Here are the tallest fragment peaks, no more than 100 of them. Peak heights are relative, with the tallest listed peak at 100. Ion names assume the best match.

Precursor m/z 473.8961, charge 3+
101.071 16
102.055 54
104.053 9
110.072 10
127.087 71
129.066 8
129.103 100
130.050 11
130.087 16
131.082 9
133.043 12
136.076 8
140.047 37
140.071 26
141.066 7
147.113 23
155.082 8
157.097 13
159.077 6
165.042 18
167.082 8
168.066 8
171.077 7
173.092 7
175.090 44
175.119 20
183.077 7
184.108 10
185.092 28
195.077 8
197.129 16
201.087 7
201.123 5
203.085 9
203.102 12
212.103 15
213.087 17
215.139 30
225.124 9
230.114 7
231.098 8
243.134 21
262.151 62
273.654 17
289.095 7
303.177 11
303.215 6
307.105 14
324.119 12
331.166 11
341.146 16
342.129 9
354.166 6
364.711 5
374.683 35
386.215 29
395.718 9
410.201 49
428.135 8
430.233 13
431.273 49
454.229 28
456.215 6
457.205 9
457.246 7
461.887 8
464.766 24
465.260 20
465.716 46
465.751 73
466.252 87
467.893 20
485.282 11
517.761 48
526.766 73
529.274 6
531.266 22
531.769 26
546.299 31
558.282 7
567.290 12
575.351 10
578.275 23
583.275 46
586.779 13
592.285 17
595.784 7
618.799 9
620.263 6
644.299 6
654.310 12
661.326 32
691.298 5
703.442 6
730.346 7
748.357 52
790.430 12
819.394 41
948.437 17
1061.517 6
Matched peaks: 101.071 a1, 102.055 immonium E, 129.103 y1-18, 130.087 y1-17, 147.113 y1, 212.103 b2-18, 213.087 b2-17, 230.114 b2, 273.654 y4^2, 303.215 y2, 331.166 y5^2, 341.146 b3-18, 342.129 b3-17, 374.683 y6^2, 410.201 y7^2, 431.273 y3, 454.229 b4-18, 465.716 y8-18^2, 467.893 p-18^3, 529.274 y4-17, 531.266 y9^2, 531.769 y9^2+i, 546.299 y4, 583.275 b5-18, 586.779 y10-18^2, 595.784 y10^2, 644.299 y5-17, 654.310 b6-18, 661.326 y5, 730.346 y6-18, 748.357 y6, 819.394 y7, 948.437 y8, 1061.517 y9
Top candidate: QTELEASDDQRK
Probability: 0.99
Precursor error: +1.9 ppm; Cleavages seen: 10 of 11; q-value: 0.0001; Protein: Centrosome-associated protein CEP250-like (LOC116292767, A0A6P8HHX7); Measured neutral mass: 1418.666 Da; Peptide ends: one end was not made by the enzyme; Residues whose order the peaks leave open: Q1-T2

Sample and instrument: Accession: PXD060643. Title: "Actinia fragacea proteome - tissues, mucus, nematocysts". The sample was prepared from Actinia fragacea. Experimental condition: extract: SDT buffer protein extract, trypsin digest. The sample was digested using trypsin. The measurements used Q Exactive HF as the mass spectrometer and HCD for fragmentation.